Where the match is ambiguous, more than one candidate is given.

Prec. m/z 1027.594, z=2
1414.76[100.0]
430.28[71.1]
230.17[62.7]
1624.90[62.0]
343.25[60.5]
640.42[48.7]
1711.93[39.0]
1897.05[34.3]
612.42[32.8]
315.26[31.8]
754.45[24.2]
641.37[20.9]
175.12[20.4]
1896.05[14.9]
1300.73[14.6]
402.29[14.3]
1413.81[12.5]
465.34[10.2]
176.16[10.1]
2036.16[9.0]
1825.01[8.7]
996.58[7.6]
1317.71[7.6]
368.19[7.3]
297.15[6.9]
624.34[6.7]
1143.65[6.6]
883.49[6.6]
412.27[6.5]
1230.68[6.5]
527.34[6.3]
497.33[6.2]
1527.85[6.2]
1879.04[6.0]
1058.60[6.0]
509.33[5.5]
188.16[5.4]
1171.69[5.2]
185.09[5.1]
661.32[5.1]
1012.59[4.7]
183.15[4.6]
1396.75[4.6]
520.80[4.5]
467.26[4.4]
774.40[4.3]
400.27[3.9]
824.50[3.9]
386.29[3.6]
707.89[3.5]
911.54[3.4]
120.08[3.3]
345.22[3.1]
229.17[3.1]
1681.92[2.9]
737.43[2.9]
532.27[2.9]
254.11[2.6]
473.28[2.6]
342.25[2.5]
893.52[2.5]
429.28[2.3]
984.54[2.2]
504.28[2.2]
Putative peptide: (+229.16)-LSPIPSSFLELPAQAVR
Probability correct: 99%
Could also be: none
Modifications: a TMT 6/10/11-plex tag on the N-terminus
Elemental formula: C92[13C]4H157N22[15N]O26
Monoisotopic mass: 2053.1775 Da
Matched intensity: 84%
Bond coverage: 14 of 16
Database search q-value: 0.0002
What each peak is:
y1: 175.12
y3: 345.22
y4: 473.28
y6: 641.37
y7: 754.45
y8: 883.49
y9: 996.58
y10: 1143.65
y11: 1230.68
y12: 1317.71
y13: 1414.76
y13^2: 707.89
y14: 1527.85
y15: 1624.90
y16: 1711.93
b1: 343.25
b2: 430.28
b3: 527.34
b4: 640.42
b6: 824.50
b7: 911.54
b8: 1058.60
b9: 1171.69
b10: 1300.73
b11: 1413.81
y6-NH3: 624.34
y7-NH3: 737.43
y13-H2O: 1396.75
b2-H2O: 412.27
b3-H2O: 509.33
b7-H2O: 893.52
a1: 315.26
a2: 402.29
a4: 612.42
int. SP: 185.09
int. PAQ: 297.15
int. PAQA: 368.19
int. PAQAV: 467.26
int. PSSFL: 532.27
int. PSSFLE: 661.32
Imm-F: 120.08
cleaved tag: 230.17

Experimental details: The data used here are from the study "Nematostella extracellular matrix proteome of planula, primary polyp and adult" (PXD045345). Material from Nematostella vectensis was analysed. Sample conditions: material: decellularized mesoglea (extracellular matrix). Proteins were cut into peptides with trypsin. Mass spectrometer used: Q Exactive.